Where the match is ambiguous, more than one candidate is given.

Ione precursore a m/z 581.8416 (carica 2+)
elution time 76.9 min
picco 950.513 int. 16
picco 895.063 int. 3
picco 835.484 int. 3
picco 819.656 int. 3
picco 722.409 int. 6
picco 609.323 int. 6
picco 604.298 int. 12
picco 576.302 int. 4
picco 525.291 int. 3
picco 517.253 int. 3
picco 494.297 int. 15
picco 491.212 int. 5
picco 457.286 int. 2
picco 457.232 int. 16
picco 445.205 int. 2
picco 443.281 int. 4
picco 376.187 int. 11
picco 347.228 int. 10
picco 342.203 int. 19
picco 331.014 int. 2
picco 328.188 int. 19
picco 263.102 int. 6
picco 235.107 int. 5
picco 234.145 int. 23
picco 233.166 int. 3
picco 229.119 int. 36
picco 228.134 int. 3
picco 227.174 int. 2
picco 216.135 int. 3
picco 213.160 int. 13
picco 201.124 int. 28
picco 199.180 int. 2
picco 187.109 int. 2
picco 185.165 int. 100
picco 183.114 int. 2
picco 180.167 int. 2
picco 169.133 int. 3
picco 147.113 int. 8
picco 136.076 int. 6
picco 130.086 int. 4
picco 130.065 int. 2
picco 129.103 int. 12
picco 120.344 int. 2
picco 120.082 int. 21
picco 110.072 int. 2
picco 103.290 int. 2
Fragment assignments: 129.103 -> y1-H2O; 130.086 -> y1-NH3; 136.076 -> Y immonium; 147.113 -> y1; 185.165 -> a2; 201.124 -> int EV-CO; 213.160 -> b2; 229.119 -> int EV; 235.107 -> int AY; 328.188 -> b3; 342.203 -> int EVI; 457.232 -> b4; 494.297 -> y4; 525.291 -> y9 2+; 722.409 -> b7-H2O; 835.484 -> y7; 950.513 -> y8
Proposed peptide: IVDEVIAYIK [very strong]
Modifications: none | Molecular formula: C55H91N11O16 | Monoisotopic mass: 1161.6645 Da | Mass error: +3.5 ppm | Intensity explained: 68% | Bonds covered: 6 of 9 | From protein: Uncharacterized conserved protein YqgV, UPF0045/DUF77 family (SAMN04487977_102131, A0A1H9CE09) | Residues: 22-31 | Precursor neutral mass: 1161.669 Da

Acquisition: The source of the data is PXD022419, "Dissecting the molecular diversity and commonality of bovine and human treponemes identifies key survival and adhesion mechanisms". Conditions of this sample: material: cell pellet. The peptides result from digestion with trypsin. Note that the instrument was Q Exactive.